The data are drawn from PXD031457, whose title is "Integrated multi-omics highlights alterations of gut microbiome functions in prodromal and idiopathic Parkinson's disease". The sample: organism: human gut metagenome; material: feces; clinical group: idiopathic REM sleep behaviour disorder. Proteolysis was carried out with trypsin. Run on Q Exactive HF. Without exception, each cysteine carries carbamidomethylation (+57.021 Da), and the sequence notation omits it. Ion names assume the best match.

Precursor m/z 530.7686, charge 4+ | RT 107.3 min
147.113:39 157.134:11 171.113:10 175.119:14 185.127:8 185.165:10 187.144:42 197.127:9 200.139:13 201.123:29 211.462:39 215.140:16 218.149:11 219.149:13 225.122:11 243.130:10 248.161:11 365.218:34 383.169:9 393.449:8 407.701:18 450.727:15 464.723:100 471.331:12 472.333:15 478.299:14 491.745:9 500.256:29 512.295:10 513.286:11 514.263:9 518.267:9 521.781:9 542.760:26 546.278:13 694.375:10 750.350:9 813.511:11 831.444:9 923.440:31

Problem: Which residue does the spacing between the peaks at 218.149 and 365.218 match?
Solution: The spacing of 147.069 matches phenylalanine (F), whose residue mass is 147.068.

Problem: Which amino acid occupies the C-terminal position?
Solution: K, that is, lysine.

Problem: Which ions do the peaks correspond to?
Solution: 147.11 is y1, 171.11 is internal-GI, 187.14 is internal-TL-CO, 197.13 is internal-TL-H2O, 200.14 is y2-H2O, 201.12 is y2-NH3, 215.14 is internal-TL, 218.15 is y2, 365.22 is y3, 383.17 is internal-PGNN, 407.70 is b8 2+, 464.72 is b9 2+, 478.30 is y4, 514.26 is b10 2+, 542.76 is b11 2+, 546.28 is b5, 694.38 is y6, 923.44 is y9

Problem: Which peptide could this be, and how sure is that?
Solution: GTHIHPGNNVGIGGDDTLFAK (99%)